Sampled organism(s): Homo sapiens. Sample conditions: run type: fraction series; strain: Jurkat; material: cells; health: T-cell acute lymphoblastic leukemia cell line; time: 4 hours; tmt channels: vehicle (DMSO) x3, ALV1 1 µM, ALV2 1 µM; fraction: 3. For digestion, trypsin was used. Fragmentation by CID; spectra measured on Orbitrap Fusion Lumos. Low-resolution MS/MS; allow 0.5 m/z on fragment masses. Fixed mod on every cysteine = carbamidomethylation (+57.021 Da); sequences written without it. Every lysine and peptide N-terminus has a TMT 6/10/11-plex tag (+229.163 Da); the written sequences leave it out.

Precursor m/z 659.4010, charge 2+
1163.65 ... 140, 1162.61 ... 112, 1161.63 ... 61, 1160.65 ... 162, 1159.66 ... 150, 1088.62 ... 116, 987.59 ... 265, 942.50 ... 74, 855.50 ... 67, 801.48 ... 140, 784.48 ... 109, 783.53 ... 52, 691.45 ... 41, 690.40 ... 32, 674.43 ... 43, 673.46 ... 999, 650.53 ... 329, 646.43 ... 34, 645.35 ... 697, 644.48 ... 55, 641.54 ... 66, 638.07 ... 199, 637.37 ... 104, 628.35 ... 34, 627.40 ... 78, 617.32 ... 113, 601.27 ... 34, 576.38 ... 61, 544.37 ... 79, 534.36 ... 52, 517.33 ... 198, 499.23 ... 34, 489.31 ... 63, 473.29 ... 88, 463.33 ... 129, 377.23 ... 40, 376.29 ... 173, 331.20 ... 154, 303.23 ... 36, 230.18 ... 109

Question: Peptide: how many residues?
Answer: It has 7 residues.

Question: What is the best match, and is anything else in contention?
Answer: TWQPLSK (almost certain)

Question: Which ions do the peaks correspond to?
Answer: 673.46 y(4), 645.35 b(3), 650.53 parent-18^2, 987.59 y(6), 517.33 b(2), 376.29 y(1), 331.20 b(1), 801.48 y(5), 463.33 y(2), 617.32 a(3), 784.48 y(5)-17, 627.40 b(3)-18, 942.50 b(6), 855.50 b(5), 489.31 a(2), 576.38 y(3), 783.53 y(5)-18, 674.43 y(4)+i, 377.23 y(1)+i, 303.23 a(1), 499.23 b(2)-18, 646.43 b(3)+i

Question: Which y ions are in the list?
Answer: y1, y2, y3, y4, y5 and y6.

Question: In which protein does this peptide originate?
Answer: Centromere protein Q (CENPQ, Q7L2Z9), residues 72 to 78.

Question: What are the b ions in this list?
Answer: b1, b2, b3, b5 and b6.

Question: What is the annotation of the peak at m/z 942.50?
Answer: The peak at m/z 942.50 is assigned to b(6), which represents the first 6 residues (TWQPLS), charge 1+.